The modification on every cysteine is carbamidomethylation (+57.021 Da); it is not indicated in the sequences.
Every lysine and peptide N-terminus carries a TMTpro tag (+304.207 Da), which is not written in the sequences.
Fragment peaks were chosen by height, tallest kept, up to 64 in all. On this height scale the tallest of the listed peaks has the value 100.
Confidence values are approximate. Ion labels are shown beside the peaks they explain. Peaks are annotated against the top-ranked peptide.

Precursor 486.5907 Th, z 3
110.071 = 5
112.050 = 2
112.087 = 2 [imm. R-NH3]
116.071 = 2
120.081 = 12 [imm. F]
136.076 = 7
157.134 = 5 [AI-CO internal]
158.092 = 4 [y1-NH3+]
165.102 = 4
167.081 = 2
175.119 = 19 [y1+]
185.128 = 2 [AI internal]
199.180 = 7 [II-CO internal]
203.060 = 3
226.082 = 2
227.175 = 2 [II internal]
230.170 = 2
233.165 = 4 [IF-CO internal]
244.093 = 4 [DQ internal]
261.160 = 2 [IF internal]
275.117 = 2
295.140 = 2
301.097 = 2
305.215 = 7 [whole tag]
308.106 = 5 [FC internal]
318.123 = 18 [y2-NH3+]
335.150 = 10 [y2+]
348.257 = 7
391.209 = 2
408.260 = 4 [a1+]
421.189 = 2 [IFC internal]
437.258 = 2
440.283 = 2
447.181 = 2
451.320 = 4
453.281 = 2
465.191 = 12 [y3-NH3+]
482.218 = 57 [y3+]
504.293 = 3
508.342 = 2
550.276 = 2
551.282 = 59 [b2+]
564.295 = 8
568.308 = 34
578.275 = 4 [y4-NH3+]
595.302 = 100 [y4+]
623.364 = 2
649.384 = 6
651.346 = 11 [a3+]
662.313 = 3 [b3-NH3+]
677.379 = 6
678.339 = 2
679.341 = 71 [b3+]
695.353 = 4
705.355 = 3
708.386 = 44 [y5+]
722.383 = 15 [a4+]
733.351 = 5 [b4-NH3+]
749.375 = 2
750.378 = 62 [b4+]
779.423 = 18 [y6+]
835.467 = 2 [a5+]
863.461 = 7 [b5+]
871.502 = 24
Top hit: MDQAIIFCR [0.99]
Mods: only the fixed ones; Monoisotopic mass: 1456.7491 Da; Error: +0.8 ppm; Cleavages seen: 7 of 8; Measured neutral mass: 1456.750 Da; Order taken from the database: M1-D2

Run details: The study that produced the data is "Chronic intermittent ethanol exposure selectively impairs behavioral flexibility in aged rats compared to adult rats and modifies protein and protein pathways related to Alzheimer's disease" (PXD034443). The origin of the sample is Rattus norvegicus. Recorded for this sample: material: hippocampus; time: young adult (8 weeks old at start); tmt mix: ethanol gavage and water gavage rats; fraction: 7. Digest: trypsin. The instrument used was Q Exactive HF.